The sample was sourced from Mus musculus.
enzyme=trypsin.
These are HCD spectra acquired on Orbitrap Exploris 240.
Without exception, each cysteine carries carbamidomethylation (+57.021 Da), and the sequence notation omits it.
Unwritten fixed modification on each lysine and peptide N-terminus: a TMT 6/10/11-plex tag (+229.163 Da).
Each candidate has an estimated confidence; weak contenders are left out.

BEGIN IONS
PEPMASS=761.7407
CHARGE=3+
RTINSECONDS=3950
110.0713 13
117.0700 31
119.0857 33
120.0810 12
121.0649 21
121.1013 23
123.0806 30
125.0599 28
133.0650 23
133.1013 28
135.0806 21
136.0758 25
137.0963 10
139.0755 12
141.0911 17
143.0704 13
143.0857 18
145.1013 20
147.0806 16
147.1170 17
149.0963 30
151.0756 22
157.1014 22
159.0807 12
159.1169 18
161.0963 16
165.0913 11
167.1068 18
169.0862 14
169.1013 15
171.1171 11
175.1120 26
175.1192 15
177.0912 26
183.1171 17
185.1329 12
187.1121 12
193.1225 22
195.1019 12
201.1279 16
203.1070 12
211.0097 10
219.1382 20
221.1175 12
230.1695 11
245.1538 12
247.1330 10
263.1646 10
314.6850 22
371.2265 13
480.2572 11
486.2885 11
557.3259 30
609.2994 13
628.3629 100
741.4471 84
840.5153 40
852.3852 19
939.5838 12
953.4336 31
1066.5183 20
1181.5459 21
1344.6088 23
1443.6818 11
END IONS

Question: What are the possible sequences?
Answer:
- GAQAAIVVYDITNEESFAR	99%

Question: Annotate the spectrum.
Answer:
| m/z | ion |
|---|---|
| 120.0810 | Imm-F |
| 136.0758 | Imm-Y |
| 175.1192 | y1 |
| 230.1695 | whole tag |
| 480.2572 | y4 |
| 486.2885 | b3 |
| 557.3259 | b4 |
| 609.2994 | y5 |
| 628.3629 | b5 |
| 741.4471 | b6 |
| 840.5153 | b7 |
| 852.3852 | y7 |
| 939.5838 | b8 |
| 953.4336 | y8 |
| 1066.5183 | y9 |
| 1181.5459 | y10 |
| 1344.6088 | y11 |
| 1443.6818 | y12 |

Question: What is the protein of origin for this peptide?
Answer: Ras-related protein Rab-5A (Rab5a, Q9CQD1), residues 92 to 110.